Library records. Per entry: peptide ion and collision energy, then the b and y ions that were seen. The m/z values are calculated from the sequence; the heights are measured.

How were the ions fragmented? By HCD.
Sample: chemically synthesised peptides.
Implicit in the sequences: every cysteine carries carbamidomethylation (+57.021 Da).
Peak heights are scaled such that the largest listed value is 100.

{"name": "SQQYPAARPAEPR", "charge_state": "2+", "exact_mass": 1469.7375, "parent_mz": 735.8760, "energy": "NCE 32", "peakList": [[175.1190, 15, "y1"], [216.0979, 19, "b2"], [272.1717, 100, "y2"], [344.1565, 24, "b3"], [482.7698, 9, "y9++"], [507.2198, 9, "b4"], [564.3015, 6, "y10++"], [569.3042, 18, "y5"], [902.4479, 9, "b8"], [964.5323, 9, "y9"], [1199.5803, 61, "b11"], [1296.6332, 3, "b12"]]}

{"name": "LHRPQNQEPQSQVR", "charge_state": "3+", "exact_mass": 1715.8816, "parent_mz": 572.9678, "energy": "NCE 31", "peakList": [[175.1190, 4, "y1"], [251.1503, 16, "b2"], [274.1874, 1, "y2"], [316.6850, 1, "b5++"], [357.6983, 28, "y6++"], [373.7065, 6, "b6++"], [402.2459, 1, "y3"], [407.2514, 11, "b3"], [437.7357, 27, "b7++"], [489.2780, 12, "y4"], [502.2570, 50, "b8++"], [550.7834, 3, "b9++"], [614.8127, 1, "b10++"], [617.3365, 9, "y5"], [632.3627, 4, "b5"], [655.8260, 5, "y11++"], [714.3893, 100, "y6"], [733.8766, 38, "y12++"], [746.4056, 7, "b6"], [802.4060, 12, "y13++"], [843.4319, 11, "y7"], [874.4642, 5, "b7"], [971.4905, 2, "y8"], [1003.5068, 16, "b8"], [1085.5334, 3, "y9"]]}

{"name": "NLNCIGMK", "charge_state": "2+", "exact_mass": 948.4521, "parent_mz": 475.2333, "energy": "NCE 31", "peakList": [[147.1128, 35, "y1"], [228.1343, 22, "b2"], [278.1533, 4, "y2"], [335.1747, 40, "y3"], [448.2588, 16, "y4"], [608.2895, 22, "y5"], [722.3324, 100, "y6"], [835.4164, 22, "y7"]]}

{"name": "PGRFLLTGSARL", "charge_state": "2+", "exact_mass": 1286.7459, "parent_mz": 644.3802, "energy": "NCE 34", "peakList": [[132.1019, 36, "y1"], [155.0815, 33, "b2"], [288.2030, 8, "y2"], [311.1826, 100, "b3"], [359.2401, 9, "y3"], [446.2722, 9, "y4"], [458.2510, 19, "b4"], [503.2936, 41, "y5"], [571.3351, 44, "b5"], [578.8329, 29, "b11++"], [604.3413, 96, "y6"], [684.4191, 36, "b6"], [717.4254, 68, "y7"], [785.4669, 9, "b7"], [830.5094, 38, "y8"], [842.4883, 13, "b8"], [929.5203, 12, "b9"], [977.5778, 43, "y9"], [1000.5574, 17, "b10"]]}

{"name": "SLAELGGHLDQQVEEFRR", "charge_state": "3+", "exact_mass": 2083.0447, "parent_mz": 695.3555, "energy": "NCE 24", "peakList": [[175.1190, 3, "y1"], [201.1234, 34, "b2"], [239.6479, 2, "y3++"], [272.1605, 18, "b3"], [304.1692, 1, "y4++"], [383.1981, 5, "b8++"], [401.2031, 21, "b4"], [478.2885, 1, "y3"], [514.2871, 7, "b5"], [546.2833, 13, "y8++"], [571.3086, 1, "b6"], [603.7968, 3, "y9++"], [607.3311, 1, "y4"], [625.3122, 2, "b12++"], [660.3387, 12, "y10++"], [728.8682, 11, "y11++"], [757.3790, 19, "y12++"], [765.3890, 2, "b8"], [785.8896, 100, "y13++"], [842.4317, 50, "y14++"], [878.4730, 1, "b9"], [906.9530, 33, "y15++"], [942.4716, 75, "y16++"], [955.4738, 1, "b17++"], [993.5000, 3, "b10"], [1091.5592, 3, "y8"]]}

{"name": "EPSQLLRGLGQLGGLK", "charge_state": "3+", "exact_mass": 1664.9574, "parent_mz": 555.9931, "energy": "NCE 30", "peakList": [[147.1128, 14, "y1"], [227.1026, 3, "b2"], [244.1656, 5, "y5++"], [260.1969, 4, "y2"], [317.2183, 2, "y3"], [336.7056, 2, "y7++"], [374.2398, 14, "y4"], [487.3239, 11, "y5"], [499.8089, 37, "y10++"], [555.2773, 17, "b5"], [556.3510, 100, "y11++"], [612.8929, 73, "y12++"], [615.3824, 5, "y6"], [672.4039, 35, "y7"], [676.9222, 12, "y13++"], [720.4383, 50, "y14++"], [768.9647, 2, "y15++"], [785.4880, 2, "y8"], [842.5094, 7, "y9"]]}

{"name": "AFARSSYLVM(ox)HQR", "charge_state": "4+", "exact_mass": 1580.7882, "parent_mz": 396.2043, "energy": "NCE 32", "peakList": [[175.1190, 57, "y1"], [219.1128, 12, "b2"], [220.6219, 24, "y3++"], [294.1396, 13, "y4++"], [303.1775, 52, "y2"], [343.6738, 14, "y5++"], [400.2158, 9, "y6++"], [440.2365, 100, "y3"], [455.2348, 11, "y11+++"], [498.2691, 2, "b9++"], [504.2576, 8, "y12+++"], [587.2719, 57, "y4"], [682.3486, 5, "y11++"], [686.3403, 28, "y5"], [783.3784, 3, "b7"], [799.4243, 5, "y6"]]}